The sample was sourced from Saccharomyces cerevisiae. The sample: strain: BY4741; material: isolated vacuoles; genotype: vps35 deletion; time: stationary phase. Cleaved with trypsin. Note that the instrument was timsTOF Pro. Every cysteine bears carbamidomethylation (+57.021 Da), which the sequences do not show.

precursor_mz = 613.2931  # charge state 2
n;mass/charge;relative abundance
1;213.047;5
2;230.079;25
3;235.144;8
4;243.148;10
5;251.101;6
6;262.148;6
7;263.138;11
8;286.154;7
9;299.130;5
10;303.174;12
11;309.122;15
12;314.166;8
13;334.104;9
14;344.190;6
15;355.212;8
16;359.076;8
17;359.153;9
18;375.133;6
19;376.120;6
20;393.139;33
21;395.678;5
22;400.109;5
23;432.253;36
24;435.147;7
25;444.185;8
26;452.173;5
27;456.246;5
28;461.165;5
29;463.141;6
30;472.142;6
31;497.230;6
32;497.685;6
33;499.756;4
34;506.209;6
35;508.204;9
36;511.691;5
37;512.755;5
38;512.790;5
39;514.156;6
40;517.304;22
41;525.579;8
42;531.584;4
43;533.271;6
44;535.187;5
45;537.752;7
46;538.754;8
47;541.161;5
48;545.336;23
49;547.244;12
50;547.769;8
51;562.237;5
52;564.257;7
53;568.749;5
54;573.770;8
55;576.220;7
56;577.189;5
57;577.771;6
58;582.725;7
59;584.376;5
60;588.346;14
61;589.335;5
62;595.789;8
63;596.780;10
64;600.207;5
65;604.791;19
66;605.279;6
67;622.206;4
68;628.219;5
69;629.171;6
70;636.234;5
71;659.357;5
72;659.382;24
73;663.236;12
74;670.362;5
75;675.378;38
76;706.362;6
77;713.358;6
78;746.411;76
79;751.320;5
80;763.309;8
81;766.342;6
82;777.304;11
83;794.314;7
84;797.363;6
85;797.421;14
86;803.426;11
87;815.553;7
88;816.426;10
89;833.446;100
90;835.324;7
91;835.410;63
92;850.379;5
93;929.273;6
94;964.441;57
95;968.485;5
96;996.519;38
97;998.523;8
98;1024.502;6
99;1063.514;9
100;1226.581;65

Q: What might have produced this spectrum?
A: NDYSSNLAVSR (prob. 99%)

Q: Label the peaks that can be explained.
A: {"y8": 833.45, "y7": 746.41, "b9": 964.44, "y9": 996.52, "y4": 432.25, "b3": 393.14, "b2": 230.08, "y6": 659.38, "y5": 545.34, "parent-NH3 2+": 604.79, "b6-H2O": 663.24, "b7-NH3": 777.30, "y8-NH3": 816.43, "y10-NH3 2+": 547.77, "y2": 262.15, "b3-H2O": 375.13, "b4-NH3": 463.14, "int. YS": 251.10, "y3-NH3": 344.19, "b3-NH3": 376.12, "b2-NH3": 213.05, "int. YSSN": 452.17}

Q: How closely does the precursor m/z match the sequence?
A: Theoretical m/z 613.2940; mass error -1.5 ppm.

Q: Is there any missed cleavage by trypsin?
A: No site was missed.

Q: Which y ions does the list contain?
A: y2, y4, y5, y6, y7, y8 and y9.

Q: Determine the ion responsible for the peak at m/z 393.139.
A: Ion b3 is the peak at m/z 393.139: the first 3 residues (NDY), charge 1+.